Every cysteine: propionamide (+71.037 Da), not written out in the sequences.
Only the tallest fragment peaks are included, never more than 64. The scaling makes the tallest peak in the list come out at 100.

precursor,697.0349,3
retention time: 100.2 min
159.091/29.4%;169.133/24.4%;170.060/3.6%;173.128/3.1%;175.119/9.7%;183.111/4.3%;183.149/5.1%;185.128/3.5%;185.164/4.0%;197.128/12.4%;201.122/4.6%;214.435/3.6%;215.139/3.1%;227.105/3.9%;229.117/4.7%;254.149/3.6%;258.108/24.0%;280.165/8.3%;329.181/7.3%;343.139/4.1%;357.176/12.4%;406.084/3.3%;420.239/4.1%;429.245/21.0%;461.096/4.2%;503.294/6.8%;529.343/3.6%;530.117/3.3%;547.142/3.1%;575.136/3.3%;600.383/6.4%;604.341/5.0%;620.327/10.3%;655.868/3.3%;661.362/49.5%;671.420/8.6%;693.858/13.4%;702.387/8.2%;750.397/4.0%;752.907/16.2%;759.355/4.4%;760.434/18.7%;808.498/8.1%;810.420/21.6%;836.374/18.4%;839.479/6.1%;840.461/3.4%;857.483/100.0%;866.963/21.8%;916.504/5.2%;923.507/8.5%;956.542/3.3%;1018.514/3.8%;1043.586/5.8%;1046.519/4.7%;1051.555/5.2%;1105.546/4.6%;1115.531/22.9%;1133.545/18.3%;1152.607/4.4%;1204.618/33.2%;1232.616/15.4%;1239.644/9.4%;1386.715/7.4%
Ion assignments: -
ID: no reliable match

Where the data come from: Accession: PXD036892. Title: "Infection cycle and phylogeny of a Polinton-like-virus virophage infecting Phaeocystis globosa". enzyme=trypsin. Fragmentation = HCD.